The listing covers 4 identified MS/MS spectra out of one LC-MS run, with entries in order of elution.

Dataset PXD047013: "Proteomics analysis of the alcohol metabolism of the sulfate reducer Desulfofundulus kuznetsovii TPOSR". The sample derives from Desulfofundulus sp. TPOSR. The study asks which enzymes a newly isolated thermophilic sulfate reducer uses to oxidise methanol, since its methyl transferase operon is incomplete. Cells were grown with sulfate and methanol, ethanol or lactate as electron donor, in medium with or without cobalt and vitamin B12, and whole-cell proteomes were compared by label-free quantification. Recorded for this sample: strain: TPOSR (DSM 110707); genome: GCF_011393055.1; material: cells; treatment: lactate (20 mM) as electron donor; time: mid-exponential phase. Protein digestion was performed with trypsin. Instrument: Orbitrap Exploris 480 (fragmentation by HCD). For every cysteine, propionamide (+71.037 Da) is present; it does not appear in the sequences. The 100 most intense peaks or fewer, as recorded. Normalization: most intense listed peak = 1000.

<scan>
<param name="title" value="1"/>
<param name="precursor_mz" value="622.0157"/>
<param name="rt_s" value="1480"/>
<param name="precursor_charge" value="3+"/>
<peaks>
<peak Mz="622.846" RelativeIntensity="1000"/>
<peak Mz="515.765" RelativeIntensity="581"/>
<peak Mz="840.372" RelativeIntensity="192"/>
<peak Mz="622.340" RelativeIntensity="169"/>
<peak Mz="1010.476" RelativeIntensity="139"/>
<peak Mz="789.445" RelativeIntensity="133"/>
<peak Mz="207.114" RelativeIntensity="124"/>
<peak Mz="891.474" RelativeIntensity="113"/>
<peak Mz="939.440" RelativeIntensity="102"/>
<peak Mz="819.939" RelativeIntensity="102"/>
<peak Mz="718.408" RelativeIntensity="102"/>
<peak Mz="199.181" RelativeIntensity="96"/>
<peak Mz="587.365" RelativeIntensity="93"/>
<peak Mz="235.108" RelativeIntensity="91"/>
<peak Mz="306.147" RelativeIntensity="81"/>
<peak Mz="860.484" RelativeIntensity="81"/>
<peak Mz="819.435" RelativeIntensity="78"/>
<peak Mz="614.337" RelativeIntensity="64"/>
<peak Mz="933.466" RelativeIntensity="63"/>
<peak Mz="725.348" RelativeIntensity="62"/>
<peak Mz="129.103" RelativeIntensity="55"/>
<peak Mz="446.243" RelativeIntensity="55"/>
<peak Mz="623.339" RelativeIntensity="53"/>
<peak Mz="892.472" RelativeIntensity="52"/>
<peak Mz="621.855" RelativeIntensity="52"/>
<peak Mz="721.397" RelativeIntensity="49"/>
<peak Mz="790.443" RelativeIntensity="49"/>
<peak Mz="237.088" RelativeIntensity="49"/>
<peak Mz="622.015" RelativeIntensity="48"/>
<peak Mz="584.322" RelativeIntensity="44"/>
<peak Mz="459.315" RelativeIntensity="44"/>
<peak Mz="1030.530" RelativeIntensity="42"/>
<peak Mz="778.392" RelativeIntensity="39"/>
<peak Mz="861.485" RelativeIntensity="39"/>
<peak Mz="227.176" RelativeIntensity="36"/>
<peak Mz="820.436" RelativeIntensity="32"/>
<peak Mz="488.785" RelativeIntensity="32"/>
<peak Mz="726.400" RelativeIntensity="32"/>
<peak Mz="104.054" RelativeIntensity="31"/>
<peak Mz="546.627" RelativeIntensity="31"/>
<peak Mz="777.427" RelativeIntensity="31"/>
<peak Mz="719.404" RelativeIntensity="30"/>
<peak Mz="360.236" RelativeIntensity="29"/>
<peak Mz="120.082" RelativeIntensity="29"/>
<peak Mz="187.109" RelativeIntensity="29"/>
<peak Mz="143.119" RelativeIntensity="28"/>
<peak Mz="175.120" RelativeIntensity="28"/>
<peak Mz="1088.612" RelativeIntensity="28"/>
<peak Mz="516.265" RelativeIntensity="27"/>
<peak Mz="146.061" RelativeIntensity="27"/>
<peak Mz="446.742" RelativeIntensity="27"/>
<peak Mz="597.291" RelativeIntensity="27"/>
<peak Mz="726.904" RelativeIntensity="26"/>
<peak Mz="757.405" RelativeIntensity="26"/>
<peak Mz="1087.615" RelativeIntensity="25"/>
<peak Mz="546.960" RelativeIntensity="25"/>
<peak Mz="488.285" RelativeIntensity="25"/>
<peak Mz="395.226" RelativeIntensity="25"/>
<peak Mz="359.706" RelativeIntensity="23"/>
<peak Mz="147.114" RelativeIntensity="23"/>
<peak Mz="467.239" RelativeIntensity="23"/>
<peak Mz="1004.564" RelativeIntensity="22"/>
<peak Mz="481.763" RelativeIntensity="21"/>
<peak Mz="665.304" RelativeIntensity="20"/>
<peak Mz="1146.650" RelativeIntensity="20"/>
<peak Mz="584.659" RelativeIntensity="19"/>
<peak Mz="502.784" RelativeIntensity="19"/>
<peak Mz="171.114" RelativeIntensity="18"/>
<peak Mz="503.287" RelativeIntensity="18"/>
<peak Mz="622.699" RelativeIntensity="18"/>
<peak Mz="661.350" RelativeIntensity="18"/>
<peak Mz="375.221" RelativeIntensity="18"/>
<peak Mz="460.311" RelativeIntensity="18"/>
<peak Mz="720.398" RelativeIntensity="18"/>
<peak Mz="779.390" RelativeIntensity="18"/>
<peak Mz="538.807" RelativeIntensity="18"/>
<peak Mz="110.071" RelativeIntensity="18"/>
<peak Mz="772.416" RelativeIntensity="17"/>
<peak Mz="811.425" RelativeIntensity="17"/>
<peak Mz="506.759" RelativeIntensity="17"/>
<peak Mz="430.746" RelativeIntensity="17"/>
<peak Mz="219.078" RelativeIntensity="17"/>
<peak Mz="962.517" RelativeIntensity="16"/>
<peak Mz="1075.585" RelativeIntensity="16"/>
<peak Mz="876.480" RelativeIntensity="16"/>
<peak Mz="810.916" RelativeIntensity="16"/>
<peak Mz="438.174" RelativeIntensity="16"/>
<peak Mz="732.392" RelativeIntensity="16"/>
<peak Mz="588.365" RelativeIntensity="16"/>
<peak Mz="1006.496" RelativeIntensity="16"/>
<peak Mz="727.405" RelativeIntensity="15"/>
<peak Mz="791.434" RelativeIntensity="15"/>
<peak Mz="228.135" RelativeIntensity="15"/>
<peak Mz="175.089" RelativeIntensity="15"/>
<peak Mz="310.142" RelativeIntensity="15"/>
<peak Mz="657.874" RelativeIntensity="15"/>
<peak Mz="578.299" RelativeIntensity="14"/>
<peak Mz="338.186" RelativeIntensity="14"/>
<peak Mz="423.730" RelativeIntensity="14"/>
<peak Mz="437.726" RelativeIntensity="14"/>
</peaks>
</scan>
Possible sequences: {"LIGEHNINIAAMQVGRK": "99%"}
Peak annotations:
147.114	y1
360.236	y3
459.315	y4
587.365	y5
718.408	y6
359.706	y6^2+
789.445	y7
395.226	y7^2+
860.484	y8
430.746	y8^2+
1087.615	y10
657.874	y12^2+
726.400	y13^2+
819.435	y15^2+
546.627	y15^3+
584.322	y16^3+
227.176	b2
777.427	b7
891.474	b8
446.243	b8^2+
1004.564	b9
502.784	b9^2+
1075.585	b10
1146.650	b11
129.103	y1-H2O
772.416	y7-NH3
810.916	y15-NH3^2+
437.726	b8-NH3^2+
199.181	a2
622.015	precursor^3+
438.174	internal-GEHN
104.054	imm M
110.071	imm H
446.742	b8^2+ 13C
503.287	b9^2+ 13C
546.960	y15^3+ 13C
584.659	y16^3+ 13C
588.365	y5 13C
719.404	y6 13C
726.904	y13^2+ 13C
727.405	y13^2+ 13C2
790.443	y7 13C
811.425	y15-NH3^2+ 13C
819.939	y15^2+ 13C
820.436	y15^2+ 13C2
861.485	y8 13C
892.472	b8 13C
1088.612	y10 13C

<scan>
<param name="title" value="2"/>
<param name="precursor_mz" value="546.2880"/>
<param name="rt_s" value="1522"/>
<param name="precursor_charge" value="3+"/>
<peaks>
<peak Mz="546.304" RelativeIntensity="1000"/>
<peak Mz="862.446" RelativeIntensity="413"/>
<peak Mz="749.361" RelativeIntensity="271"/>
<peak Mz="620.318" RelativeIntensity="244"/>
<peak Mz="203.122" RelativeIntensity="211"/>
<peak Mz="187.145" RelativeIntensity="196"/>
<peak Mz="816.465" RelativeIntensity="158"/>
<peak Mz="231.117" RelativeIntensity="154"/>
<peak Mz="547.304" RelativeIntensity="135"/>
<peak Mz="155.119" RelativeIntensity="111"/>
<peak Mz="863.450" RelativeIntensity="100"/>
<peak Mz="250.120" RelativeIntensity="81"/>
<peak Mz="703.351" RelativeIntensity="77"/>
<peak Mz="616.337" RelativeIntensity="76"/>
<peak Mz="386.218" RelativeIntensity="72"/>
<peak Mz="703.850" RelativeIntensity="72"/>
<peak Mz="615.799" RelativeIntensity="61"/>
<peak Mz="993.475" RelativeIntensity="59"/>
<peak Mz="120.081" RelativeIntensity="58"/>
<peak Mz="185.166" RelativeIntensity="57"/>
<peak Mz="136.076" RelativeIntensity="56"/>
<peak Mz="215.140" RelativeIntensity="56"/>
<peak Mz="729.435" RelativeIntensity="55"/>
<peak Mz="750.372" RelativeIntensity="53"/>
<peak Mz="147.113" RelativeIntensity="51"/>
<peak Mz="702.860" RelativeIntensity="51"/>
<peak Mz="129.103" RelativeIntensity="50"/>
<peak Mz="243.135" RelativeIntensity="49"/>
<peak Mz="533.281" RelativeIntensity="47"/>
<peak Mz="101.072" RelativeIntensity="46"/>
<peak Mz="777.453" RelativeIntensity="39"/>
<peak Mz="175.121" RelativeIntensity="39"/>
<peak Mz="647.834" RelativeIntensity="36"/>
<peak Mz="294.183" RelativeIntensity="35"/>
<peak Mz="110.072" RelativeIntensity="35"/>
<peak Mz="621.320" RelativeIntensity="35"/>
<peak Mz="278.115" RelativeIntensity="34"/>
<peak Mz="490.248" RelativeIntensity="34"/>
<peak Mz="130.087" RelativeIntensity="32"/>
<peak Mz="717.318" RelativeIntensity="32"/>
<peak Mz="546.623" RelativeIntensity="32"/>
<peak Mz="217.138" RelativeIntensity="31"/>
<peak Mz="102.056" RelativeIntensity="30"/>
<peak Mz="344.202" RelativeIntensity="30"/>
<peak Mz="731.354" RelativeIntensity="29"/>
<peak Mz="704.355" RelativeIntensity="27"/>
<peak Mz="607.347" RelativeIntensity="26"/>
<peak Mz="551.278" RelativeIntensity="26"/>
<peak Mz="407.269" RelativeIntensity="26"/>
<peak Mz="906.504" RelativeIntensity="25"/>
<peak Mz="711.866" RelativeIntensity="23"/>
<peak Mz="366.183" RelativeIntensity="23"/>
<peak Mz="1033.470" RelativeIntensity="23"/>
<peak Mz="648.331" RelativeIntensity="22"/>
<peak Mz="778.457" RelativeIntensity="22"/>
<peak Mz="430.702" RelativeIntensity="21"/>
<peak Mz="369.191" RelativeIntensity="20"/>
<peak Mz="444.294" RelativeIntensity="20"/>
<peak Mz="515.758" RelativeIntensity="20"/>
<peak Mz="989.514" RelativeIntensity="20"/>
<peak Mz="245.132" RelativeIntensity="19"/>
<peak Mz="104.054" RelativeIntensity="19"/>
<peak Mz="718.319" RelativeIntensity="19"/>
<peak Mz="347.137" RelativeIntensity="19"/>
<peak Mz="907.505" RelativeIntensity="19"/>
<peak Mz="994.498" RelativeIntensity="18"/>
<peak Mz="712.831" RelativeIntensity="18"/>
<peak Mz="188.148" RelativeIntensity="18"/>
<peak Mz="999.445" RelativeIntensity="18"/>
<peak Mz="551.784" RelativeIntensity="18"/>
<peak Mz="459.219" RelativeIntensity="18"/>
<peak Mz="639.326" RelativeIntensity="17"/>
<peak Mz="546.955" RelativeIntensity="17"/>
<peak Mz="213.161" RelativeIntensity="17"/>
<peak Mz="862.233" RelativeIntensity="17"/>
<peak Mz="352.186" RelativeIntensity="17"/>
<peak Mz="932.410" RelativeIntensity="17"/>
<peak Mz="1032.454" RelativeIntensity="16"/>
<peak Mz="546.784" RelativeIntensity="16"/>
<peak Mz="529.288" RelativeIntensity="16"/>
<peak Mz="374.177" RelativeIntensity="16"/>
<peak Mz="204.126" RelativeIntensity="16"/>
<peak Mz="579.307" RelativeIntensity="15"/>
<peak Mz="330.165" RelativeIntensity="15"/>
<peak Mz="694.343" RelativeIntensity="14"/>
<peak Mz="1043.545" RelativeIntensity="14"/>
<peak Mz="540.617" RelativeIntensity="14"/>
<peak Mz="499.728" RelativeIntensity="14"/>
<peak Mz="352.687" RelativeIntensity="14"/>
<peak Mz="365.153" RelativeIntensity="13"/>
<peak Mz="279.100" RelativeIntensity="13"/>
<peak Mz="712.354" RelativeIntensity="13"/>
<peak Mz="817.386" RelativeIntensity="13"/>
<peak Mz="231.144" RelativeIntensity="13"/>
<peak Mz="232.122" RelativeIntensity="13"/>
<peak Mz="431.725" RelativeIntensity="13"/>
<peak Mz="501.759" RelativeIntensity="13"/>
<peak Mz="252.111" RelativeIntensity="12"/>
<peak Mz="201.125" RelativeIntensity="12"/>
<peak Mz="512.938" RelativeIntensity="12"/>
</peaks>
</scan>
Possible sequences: {"TLQHNHEGLAELFK": "99%"}
Peak annotations:
147.113	y1
294.183	y2
407.269	y3
607.347	y5
777.453	y7
906.504	y8
1043.545	y9
579.307	y10^2+
647.834	y11^2+
711.866	y12^2+
215.140	b2
731.354	b6
366.183	b6^2+
430.702	b7^2+
459.219	b8^2+
515.758	b9^2+
551.278	b10^2+
615.799	b11^2+
129.103	y1-H2O
130.087	y1-NH3
639.326	y11-NH3^2+
702.860	y12-H2O^2+
703.351	y12-NH3^2+
187.145	a2
540.617	precursor-NH3^3+
101.072	imm Q
102.056	imm E
110.072	imm H
120.081	imm F
188.148	a2 13C
551.784	b10^2+ 13C
648.331	y11^2+ 13C
703.850	y12-NH3^2+ 13C
704.355	y12-NH3^2+ 13C2
778.457	y7 13C
907.505	y8 13C

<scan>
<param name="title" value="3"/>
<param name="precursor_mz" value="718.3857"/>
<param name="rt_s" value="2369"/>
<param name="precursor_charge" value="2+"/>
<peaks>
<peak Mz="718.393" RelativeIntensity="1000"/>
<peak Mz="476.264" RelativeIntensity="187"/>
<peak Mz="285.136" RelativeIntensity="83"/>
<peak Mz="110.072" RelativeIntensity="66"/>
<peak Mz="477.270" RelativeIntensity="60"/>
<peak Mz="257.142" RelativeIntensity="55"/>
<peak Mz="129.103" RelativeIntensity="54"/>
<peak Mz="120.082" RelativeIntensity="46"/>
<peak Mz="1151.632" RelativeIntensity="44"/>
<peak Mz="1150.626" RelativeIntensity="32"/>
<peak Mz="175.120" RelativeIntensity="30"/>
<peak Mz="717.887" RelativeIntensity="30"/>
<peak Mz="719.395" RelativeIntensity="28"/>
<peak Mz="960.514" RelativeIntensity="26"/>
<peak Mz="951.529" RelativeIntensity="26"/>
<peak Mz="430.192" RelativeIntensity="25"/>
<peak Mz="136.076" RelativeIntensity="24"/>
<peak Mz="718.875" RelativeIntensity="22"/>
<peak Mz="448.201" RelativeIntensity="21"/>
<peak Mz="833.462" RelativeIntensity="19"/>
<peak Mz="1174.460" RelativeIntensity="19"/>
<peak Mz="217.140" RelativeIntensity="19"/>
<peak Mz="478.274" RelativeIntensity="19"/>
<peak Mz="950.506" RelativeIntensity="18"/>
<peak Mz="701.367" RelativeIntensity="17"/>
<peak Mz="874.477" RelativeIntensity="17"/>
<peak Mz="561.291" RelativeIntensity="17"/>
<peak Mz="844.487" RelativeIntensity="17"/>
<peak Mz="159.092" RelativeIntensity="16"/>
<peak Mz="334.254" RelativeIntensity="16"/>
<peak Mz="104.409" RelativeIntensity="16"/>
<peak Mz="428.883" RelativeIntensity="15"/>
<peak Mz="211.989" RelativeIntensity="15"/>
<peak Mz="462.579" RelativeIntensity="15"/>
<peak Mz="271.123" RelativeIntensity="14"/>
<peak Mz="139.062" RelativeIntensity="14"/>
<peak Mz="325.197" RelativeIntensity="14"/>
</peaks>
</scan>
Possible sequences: {"HFYLLGLDPGFR picked at isotope +1": "99%"}
Peak annotations:
175.120	y1
476.264	y4
874.477	y8
1150.626	y10
285.136	b2
448.201	b3
561.291	b4
844.487	b7
430.192	b3-H2O
257.142	a2
717.887	precursor^2+
110.072	imm H
120.082	imm F
136.076	imm Y
477.270	y4 13C
478.274	y4 13C2
718.393	precursor^2+ 13C
1151.632	y10 13C

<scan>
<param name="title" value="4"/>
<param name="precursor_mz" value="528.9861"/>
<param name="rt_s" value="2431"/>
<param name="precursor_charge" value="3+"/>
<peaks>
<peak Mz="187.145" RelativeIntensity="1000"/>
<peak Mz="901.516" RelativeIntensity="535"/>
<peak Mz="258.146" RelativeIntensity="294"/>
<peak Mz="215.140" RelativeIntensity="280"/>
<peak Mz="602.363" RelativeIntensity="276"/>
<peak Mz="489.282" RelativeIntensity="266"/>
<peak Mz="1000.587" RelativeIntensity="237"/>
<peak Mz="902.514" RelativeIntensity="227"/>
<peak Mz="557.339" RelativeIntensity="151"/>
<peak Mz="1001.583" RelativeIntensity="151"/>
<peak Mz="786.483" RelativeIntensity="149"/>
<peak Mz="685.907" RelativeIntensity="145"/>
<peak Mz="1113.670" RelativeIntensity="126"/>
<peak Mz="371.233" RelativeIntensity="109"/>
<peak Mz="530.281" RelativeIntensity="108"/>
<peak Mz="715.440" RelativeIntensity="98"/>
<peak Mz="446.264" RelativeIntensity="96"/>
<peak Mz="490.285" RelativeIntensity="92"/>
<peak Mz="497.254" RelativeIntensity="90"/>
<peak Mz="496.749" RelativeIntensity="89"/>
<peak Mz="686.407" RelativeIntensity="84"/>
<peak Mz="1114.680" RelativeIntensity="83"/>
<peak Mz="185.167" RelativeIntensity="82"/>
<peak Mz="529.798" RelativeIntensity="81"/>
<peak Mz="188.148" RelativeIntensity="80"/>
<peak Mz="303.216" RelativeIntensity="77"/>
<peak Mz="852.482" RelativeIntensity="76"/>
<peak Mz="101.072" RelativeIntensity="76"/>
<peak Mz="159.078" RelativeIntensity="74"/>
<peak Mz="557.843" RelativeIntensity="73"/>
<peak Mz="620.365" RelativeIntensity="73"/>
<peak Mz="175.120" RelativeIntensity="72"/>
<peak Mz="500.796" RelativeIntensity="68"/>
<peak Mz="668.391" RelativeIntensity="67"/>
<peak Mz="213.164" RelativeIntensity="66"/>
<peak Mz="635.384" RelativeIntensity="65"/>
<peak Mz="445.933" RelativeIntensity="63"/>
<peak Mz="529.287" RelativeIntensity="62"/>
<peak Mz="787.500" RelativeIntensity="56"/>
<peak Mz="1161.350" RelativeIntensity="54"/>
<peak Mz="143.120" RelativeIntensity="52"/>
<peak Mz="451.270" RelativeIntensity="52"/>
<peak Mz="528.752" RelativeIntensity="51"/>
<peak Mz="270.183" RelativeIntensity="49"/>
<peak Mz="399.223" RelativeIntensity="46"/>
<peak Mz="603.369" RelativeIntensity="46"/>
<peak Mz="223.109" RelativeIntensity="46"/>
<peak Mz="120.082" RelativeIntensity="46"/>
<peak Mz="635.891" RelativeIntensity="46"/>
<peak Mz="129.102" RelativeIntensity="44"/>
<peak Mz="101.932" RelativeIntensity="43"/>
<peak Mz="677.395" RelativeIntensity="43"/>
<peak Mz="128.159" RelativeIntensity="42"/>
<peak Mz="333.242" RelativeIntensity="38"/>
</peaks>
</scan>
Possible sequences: {"TLTGVLVN[+0.9840]AIIGEKR": "99%"}
Peak annotations:
175.120	y1
303.216	y2
489.282	y4
602.363	y5
786.483	y7
901.516	y8
1000.587	y9
500.796	y9^2+
1113.670	y10
557.339	y10^2+
635.384	y12^2+
685.907	y13^2+
215.140	b2
677.395	y13-NH3^2+
852.482	b9-H2O
187.145	a2
159.078	internal-TG
258.146	internal-EK
270.183	internal-GVL
371.233	internal-LTGV
399.223	internal-LVN[+0.9840]A
188.148	a2 13C
490.285	y4 13C
557.843	y10^2+ 13C
603.369	y5 13C
635.891	y12^2+ 13C
686.407	y13^2+ 13C
902.514	y8 13C
1001.583	y9 13C
1114.680	y10 13C